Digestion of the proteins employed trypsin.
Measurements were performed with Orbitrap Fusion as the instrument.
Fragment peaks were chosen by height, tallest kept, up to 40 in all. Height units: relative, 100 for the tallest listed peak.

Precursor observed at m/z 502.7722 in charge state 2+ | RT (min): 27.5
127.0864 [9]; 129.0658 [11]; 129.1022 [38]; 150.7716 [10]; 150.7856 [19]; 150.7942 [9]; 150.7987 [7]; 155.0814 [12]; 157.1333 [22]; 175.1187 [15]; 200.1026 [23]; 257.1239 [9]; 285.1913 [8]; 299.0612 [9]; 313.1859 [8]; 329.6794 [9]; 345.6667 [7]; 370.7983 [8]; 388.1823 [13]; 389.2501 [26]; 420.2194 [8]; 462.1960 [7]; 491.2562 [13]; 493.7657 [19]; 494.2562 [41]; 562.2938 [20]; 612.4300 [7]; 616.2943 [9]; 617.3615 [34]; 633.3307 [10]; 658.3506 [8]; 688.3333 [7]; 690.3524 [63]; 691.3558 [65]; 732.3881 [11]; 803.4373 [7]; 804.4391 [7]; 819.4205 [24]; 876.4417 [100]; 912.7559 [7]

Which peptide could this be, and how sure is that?
KGSDIDTIR
Certainty: 0.99

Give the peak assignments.
mz,ion
876.4417,y8
494.2562,p-NH3^2
617.3615,y5
389.2501,y3
819.4205,y7
493.7657,p-H2O^2
175.1187,y1
388.1823,b4
732.3881,y6
616.2943,b6

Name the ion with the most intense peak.
That peak, m/z 876.4417, is y8: the last 8 residues (GSDIDTIR), charge 1+.